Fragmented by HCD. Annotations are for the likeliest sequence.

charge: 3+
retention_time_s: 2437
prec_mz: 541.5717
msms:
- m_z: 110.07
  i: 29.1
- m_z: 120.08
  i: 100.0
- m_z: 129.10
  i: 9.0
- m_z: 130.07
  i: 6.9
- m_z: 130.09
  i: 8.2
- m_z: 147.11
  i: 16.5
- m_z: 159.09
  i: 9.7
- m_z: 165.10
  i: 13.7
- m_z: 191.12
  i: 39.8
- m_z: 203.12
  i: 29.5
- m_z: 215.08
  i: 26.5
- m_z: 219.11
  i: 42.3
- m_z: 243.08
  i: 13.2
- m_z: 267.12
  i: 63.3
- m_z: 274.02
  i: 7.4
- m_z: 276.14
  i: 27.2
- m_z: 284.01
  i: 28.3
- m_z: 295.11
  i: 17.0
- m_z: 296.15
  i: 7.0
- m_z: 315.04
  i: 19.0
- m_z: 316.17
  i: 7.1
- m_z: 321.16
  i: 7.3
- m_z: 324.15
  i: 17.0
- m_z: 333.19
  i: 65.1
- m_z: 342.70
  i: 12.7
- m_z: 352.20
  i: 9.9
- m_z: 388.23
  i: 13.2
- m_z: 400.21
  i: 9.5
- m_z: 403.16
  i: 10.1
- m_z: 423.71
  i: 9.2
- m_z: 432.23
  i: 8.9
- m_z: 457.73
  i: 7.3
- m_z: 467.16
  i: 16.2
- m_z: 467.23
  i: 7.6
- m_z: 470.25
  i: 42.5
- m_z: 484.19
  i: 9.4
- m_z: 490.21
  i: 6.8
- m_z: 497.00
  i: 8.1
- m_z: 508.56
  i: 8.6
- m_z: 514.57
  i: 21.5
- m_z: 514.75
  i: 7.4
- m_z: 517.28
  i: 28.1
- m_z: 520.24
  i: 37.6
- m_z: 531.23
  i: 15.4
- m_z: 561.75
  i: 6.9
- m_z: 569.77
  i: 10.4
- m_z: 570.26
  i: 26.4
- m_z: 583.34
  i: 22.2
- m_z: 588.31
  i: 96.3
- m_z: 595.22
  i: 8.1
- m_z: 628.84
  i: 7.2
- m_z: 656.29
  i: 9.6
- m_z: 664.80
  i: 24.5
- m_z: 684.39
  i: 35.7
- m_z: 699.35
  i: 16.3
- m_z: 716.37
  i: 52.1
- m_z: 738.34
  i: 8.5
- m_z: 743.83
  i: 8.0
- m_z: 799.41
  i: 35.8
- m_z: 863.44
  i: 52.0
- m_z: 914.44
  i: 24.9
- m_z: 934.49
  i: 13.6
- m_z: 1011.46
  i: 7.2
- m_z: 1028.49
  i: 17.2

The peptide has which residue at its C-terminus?
Lysine, K.

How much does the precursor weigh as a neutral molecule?
The value is 1621.693 Da, the product of (m/z − 1.00728) and 3.

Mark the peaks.
* 147.11 = y1+ +K
* 333.19 = y2+ +W
* 470.25 = y3+ +H
* 583.34 = y4+ +L
* 684.39 = y5+ +T
* 342.70 = y5++
* 799.41 = y6+ +D
* 400.21 = y6++
* 914.44 = y7+ +D
* 457.73 = y7++
* 1028.49 = y8+ +N
* 514.75 = y8++
* 664.80 = y11++ +GDQ
* 738.34 = y12++ +F
* 295.11 = b2+ +M[Oxidation]F
* 467.16 = b4+ +GD
* 595.22 = b5+ +Q
* 129.10 = y1-H2O+
* 130.09 = y1-NH3+
* 316.17 = y2-NH3+
* 1011.46 = y8-NH3+
* 569.77 = y9-H2O++
* 570.26 = y9-NH3++
* 656.29 = y11-NH3++
* 403.16 = b4-CH4SO+
* 531.23 = b5-CH4SO+
* 267.12 = a2+
* 520.24 = precursor-CH4SO+++
* 296.15 = internal-HW-CO
* 324.15 = internal-HW
* 352.20 = internal-TLH
* 467.23 = internal-DTLH
* 110.07 = imm(H)
* 120.08 = imm(F)
* 159.09 = imm(W)

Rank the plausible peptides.
  M[Oxidation]FGDQNDDTLHWK (0.99)

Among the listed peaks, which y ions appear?
y1, y2, y3, y4, y5, y6, y7, y8, y11 and y12.